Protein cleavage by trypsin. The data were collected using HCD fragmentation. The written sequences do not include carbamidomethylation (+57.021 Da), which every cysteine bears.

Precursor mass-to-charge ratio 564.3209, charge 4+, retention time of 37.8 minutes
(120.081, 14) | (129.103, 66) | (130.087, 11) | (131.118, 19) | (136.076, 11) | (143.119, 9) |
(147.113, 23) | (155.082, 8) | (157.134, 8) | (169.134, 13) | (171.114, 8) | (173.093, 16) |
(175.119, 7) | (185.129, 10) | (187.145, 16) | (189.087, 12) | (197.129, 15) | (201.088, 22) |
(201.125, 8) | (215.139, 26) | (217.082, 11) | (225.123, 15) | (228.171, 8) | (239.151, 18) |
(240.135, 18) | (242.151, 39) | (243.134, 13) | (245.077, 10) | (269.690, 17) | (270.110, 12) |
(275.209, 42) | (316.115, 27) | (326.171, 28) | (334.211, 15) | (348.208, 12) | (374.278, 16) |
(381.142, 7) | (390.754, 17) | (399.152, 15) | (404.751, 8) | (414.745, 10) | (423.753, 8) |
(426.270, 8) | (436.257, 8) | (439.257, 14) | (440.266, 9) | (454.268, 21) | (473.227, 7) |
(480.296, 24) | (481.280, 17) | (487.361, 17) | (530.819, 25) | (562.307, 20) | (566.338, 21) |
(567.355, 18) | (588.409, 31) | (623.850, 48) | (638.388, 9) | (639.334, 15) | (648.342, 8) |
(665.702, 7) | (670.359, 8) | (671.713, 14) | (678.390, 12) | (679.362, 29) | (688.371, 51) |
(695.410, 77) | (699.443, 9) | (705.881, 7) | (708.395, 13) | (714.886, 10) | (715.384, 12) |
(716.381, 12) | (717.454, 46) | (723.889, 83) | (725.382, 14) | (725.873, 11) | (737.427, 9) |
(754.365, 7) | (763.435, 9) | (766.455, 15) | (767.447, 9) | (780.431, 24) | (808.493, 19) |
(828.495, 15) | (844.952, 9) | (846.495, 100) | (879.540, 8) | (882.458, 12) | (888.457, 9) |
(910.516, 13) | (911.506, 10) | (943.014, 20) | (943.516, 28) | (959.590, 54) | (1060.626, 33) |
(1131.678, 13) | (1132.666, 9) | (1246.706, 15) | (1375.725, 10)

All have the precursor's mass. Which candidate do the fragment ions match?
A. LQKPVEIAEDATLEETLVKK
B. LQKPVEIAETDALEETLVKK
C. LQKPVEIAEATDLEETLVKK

A, which is LQKPVEIAEDATLEETLVKK. Series b and y, matched ions: 32 for A, 27 for B and 27 for C.

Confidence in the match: confident
Labelled peaks: y1-18 (129.103) | y1-17 (130.087) | y1 (147.113) | int. AT-18 (155.082) | int. IA-28 (157.134) | int. PV-28 (169.134) | int. AT (173.093) | int. IA (185.129) | int. TL-28 (187.145) | int. PV (197.129) | int. AE (201.088) | int. TL (215.139) | int. ED-28 (217.082) | b2-17 (225.123) | int. VK (228.171) | b2 (242.151) | int. EI (243.134) | int. ED (245.077) | y2 (275.209) | int. AED (316.115) | int. PVE (326.171) | b6^2+ (348.208) | y3 (374.278) | b7^2+ (404.751) | y7-18^2+ (414.745) | y7^2+ (423.753) | int. PVEI (439.257) | b8^2+ (440.266) | int. KPVE (454.268) | int. TLEE (473.227) | y8^2+ (480.296) | y4 (487.361) | y9^2+ (530.819) | b10^2+ (562.307) | y10^2+ (566.338) | y5 (588.409) | y11^2+ (623.850) | b12-18^2+ (639.334) | b12^2+ (648.342) | y18^3+ (671.713) | b6-17 (678.390) | y12-18^2+ (679.362) | y12^2+ (688.371) | b6 (695.410) | y6-18 (699.443) | y13-18^2+ (714.886) | y13-17^2+ (715.384) | y6 (717.454) | y13^2+ (723.889) | y14^2+ (780.431) | b7 (808.493) | y7-18 (828.495) | y15^2+ (844.952) | y7 (846.495) | b8 (879.540) | y17^2+ (943.014) | y17^2+ iso1 (943.516) | y8 (959.590) | y9 (1060.626) | y10 (1131.678) | y11 (1246.706) | y12 (1375.725)